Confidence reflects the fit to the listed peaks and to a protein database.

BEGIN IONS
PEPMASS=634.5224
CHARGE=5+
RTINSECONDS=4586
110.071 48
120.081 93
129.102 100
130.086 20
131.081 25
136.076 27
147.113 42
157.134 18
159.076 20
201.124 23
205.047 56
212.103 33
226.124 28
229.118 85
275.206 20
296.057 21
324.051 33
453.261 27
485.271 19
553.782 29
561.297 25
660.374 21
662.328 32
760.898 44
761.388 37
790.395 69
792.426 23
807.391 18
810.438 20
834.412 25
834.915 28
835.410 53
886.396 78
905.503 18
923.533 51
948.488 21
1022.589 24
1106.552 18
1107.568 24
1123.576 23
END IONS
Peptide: KVADALTNAVAHVDDM(ox)PNALSALS(fo)DLHAHK - unlikely
Measured neutral mass: 3167.576 Da
Matched peaks: y1-H2O (129.10), y7 (835.41), Imm-H (110.07), b15 2+ (760.90), y1 (147.11), y10 2+ (553.78), b16 2+ 13C (834.92), b16 2+ (834.41), y8 (948.49), y1-NH3 (130.09), b5 (485.27), y10 (1106.55)

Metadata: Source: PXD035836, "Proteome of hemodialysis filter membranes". The specimen is from Homo sapiens. Sample details: material: hemodialysis membrane eluate; clinical group: end stage renal disease; treatment: hemodialysis; extract: chaotropic buffer elution; time: day 9; method: Orbitrap Exploris 480 with FAIMS. Digestion was done with trypsin. MS/MS fragmentation: HCD.